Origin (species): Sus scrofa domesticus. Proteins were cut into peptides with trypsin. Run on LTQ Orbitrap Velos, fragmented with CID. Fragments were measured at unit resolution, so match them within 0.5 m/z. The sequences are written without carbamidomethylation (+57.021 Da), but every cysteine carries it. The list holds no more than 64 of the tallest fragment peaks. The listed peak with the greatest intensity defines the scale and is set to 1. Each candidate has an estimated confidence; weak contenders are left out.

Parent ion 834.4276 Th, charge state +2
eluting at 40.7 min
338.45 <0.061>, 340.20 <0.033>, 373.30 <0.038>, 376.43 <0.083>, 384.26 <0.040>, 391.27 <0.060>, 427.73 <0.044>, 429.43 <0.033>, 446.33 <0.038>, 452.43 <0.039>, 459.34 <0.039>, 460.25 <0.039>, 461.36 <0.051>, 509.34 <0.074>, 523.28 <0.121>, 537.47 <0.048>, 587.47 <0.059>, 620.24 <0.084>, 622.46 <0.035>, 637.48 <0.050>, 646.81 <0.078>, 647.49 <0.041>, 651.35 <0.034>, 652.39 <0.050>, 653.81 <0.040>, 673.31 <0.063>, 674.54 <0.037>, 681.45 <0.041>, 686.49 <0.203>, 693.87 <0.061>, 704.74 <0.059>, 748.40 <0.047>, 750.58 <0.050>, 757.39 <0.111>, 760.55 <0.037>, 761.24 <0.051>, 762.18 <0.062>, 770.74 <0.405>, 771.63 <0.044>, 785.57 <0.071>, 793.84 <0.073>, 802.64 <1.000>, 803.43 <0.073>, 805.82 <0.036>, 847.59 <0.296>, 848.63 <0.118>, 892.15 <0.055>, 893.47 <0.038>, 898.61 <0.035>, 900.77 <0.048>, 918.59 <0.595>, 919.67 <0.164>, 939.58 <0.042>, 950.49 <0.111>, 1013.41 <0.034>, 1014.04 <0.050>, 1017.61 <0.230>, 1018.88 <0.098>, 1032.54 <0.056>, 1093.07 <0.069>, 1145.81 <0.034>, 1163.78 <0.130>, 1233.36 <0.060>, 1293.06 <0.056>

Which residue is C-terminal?
Lysine, symbol K.

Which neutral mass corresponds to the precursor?
1666.841 Da, where the mass equals 2 times (m/z − 1.00728).

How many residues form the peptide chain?
Peptide length = 15 residues.

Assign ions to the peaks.
y(4) 452.43, y(5) 509.34, y(6) 637.48, y(8) 847.59, y(9) 918.59, y(10) 1017.61, y(11) 1145.81, b(4) 523.28, b(5) 651.35, y(8) iso1 848.63, y(9) iso1 919.67

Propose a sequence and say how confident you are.
M(ox)LDM(ox)KVAPIQGFSAK
Confidence: firm, 99%

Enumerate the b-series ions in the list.
b4 and b5.